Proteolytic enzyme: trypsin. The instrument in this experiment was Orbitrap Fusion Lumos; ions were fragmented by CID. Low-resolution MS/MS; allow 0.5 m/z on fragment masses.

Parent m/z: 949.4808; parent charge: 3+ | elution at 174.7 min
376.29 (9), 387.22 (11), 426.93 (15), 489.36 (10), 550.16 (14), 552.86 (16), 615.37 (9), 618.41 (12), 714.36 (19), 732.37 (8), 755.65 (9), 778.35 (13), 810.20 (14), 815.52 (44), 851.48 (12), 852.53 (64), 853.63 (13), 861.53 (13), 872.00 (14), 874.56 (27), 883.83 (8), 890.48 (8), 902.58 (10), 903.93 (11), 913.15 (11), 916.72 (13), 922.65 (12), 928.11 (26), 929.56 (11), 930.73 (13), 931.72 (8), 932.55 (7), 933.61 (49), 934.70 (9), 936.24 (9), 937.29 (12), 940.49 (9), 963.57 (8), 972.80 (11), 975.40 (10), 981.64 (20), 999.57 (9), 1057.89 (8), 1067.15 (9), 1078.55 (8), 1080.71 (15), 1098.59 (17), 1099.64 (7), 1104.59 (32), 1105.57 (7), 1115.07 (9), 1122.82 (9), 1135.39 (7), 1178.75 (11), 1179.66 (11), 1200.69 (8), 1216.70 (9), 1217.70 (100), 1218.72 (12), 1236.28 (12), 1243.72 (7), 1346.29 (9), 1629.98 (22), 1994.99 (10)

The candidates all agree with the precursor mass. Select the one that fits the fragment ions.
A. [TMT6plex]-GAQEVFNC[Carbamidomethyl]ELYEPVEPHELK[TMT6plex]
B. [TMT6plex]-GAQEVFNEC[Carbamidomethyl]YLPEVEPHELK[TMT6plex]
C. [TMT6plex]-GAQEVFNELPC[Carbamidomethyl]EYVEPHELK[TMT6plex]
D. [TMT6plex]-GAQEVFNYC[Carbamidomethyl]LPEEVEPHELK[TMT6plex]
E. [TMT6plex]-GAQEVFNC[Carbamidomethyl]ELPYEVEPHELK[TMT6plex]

The answer is C, [TMT6plex]-GAQEVFNELPC[Carbamidomethyl]EYVEPHELK[TMT6plex]. How many b and y ions match? 19 for A, 20 for B, 24 for C, 18 for D and 19 for E.

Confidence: 99%
Assigned peaks: [(376.29, "y1"), (489.36, "y2"), (618.41, "y3"), (755.65, "y4"), (852.53, "y5"), (426.93, "y5^2"), (981.64, "y6"), (1080.71, "y7"), (1243.72, "y8"), (1629.98, "y11"), (815.52, "y11^2"), (872.00, "y12^2"), (1067.15, "y15^2"), (615.37, "b4"), (714.36, "b5"), (861.53, "b6"), (1104.59, "b8"), (552.86, "b8^2"), (1217.70, "b9"), (883.83, "b13^2"), (933.61, "b14^2"), (1994.99, "b15"), (1115.07, "b17^2"), (963.57, "y6-18"), (1200.69, "b9-17"), (1236.28, "b19^2 or y18-18^2"), (853.63, "y5 iso1"), (1105.57, "b8 iso1"), (1218.72, "b9 iso1")]